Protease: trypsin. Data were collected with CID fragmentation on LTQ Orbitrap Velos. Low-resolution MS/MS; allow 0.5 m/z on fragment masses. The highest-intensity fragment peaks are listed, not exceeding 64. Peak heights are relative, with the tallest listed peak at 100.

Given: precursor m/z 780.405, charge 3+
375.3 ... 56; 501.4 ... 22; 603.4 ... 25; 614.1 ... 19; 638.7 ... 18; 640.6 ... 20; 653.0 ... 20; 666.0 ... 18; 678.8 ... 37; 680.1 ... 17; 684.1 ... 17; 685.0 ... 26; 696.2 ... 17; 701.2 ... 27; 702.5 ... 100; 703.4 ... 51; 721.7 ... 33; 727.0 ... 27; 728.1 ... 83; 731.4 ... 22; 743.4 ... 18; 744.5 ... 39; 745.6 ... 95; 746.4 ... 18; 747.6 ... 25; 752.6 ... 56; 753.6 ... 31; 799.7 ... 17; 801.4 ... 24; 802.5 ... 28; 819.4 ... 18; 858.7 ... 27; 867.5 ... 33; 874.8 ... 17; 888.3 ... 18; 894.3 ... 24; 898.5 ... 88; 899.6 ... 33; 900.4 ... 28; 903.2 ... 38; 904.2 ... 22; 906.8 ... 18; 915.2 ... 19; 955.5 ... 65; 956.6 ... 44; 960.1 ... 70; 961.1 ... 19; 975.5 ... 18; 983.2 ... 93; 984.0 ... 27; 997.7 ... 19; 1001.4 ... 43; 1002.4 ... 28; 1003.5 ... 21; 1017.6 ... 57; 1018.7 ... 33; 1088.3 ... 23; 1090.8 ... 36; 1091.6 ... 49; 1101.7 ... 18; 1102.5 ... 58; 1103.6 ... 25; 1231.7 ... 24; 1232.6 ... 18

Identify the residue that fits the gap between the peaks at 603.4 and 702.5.
For a gap of 99.1, the match is valine (V), with residue mass 99.1.

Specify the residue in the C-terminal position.
Residue: lysine (K).

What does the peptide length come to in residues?
21 amino acid residues.

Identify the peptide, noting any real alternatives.
GTFDNAETK(+8)K(+8)EFGPVVIDYGK(+8)
How sure: firm
Lower-ranked matches: none found

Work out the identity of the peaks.
375.3 → y3
603.4 → y5
702.5 → y6
801.4 → y7
898.5 → y8
955.5 → y9
1102.5 → y10
1231.7 → y11
752.6 → y13++
867.5 → y15++
903.2 → y16++
960.1 → y17++
640.6 → y17+++
1017.6 → y18++
678.8 → y18+++
728.1 → y19+++
721.7 → b13++
983.2 → b18++
819.4 → b15++ or b8-NH3
703.4 → y6 isotope
899.6 → y8 isotope
956.6 → y9 isotope
1103.6 → y10 isotope
1232.6 → y11 isotope

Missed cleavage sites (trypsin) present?
It has none.

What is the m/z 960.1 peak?
m/z 960.1: y17++, the last 17 residues (NAETKKEFGPVVIDYGK), charge 2+.

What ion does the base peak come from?
Peak m/z 702.5 -> y6: the last 6 residues (VIDYGK), charge 1+.